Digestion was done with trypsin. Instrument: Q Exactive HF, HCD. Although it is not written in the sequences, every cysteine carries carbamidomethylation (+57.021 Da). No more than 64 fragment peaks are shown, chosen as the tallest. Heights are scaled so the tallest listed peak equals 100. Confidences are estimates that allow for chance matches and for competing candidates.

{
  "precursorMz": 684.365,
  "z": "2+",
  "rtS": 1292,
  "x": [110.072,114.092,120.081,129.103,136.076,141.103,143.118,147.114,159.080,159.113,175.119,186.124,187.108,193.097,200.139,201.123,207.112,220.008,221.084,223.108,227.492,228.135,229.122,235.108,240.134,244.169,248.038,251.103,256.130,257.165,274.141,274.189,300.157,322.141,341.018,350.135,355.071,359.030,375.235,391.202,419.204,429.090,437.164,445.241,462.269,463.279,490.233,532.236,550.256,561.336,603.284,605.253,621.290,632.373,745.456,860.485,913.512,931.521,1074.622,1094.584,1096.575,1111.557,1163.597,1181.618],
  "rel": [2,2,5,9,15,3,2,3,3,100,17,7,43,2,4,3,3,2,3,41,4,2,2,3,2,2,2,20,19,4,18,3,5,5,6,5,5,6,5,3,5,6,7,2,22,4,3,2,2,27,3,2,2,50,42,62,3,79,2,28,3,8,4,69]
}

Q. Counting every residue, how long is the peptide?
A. Peptide length = 13 residues.

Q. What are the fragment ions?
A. imm. Y 136.08, a2 159.11, y1 175.12, b2 187.11, internal TV 201.12, internal YA-CO 207.11, internal SY-CO 223.11, internal YA 235.11, internal SY 251.10, b3-H2O 256.13, y2-NH3 257.17, b3 274.14, y2 274.19, internal ADL 300.16, internal SYA 322.14, internal YAD 350.14, y3 375.24, internal SYAD 437.16, y4-NH3 445.24, y4 462.27, b5-H2O 490.23, y5 561.34, b6-H2O 605.25, y6 632.37, y7 745.46, y8 860.49, y9-H2O 913.51, y9 931.52, y10 1094.58, y11-H2O 1163.60, y11 1181.62

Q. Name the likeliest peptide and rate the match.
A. SVSYADLAVSTVR
Assignment confidence: 99%

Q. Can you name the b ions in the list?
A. b2 and b3.

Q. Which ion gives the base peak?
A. The peak at m/z 159.113 is a2: the first 2 residues (SV), charge 1+, minus CO.

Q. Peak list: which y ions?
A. y1, y2, y3, y4, y5, y6, y7, y8, y9, y10 and y11.